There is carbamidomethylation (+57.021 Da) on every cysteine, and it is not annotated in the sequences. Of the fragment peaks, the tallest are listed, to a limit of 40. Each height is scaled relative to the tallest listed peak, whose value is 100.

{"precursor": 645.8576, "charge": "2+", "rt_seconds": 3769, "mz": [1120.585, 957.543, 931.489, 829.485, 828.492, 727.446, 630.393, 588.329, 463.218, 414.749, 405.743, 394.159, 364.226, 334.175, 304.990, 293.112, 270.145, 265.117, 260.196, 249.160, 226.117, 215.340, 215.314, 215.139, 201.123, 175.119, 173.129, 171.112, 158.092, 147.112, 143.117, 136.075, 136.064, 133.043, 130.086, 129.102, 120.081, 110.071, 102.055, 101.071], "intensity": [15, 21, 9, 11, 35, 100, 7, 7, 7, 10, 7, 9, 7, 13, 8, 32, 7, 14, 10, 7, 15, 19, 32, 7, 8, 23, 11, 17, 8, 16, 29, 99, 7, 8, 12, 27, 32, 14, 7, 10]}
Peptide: GIYETPAGTILR, high, 99%
Mods: none; Molecular formula: C58H95N15O18; Theoretical neutral mass: 1289.6980 Da; Precursor error: +2.1 ppm; Share of listed intensity explained: 66%; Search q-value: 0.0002; Observed mass: 1289.701 Da
Assigned peaks: Imm-E (102.06) | Imm-Y (136.08) | a2 (143.12) | y1-NH3 (158.09) | b2 (171.11) | y1 (175.12) | internal-TI (215.14) | internal-PAG (226.12) | internal-YE-CO (265.12) | internal-TPA (270.15) | internal-YE (293.11) | b3 (334.18) | y7^2 (364.23) | internal-YET (394.16) | y8-H2O^2 (405.74) | y8^2 (414.75) | b4 (463.22) | y6 (630.39) | y7 (727.45) | y8 (828.49) | y9 (957.54) | y10 (1120.59)

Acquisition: enzyme=trypsin. Acquisition: HCD on Q Exactive HF-X.